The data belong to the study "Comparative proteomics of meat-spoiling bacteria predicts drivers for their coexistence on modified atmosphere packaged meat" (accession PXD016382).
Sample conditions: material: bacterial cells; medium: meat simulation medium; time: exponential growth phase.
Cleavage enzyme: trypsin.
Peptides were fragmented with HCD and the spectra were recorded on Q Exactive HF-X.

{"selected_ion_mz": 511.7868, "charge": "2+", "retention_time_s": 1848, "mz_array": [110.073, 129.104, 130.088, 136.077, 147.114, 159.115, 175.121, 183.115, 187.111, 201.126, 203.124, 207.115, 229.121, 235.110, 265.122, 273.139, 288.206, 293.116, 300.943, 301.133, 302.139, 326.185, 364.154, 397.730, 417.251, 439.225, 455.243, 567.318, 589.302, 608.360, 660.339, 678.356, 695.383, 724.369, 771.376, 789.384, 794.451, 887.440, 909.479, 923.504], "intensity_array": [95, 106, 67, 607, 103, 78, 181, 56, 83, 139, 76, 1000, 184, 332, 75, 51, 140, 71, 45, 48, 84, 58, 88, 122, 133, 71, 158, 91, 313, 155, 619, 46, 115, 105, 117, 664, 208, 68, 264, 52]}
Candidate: IDVQKYEK
P(correct): 99%
Runners-up: nothing close
PTMs: none; Explained intensity: 32%; Bonds covered: 6 of 7; Observed mass: 1021.559 Da
Peak labels: 136.077 is Imm-Y | 909.479 is y(7)+ | 794.451 is y(6)+ | 229.121 is b(2)+ | 455.243 is y(7)++ | 201.126 is a(2)+ | 397.730 is y(6)++ | 695.383 is y(5)+ | 129.104 is y(1)-H2O+ | 147.114 is y(1)+ | 567.318 is y(4)+ | 439.225 is y(3)+ | 130.088 is y(1)-NH3+ | 678.356 is y(5)-NH3+
Looks chimeric with: AYEAGDEIR, 2+, precursor 512.25. Ions: 175.121 is y(1)+ | 235.110 is b(2)+ | 288.206 is y(2)+ | 364.154 is b(3)+ | 417.251 is y(3)+ | 589.302 is y(5)+ | 660.339 is y(6)+ | 789.384 is y(7)+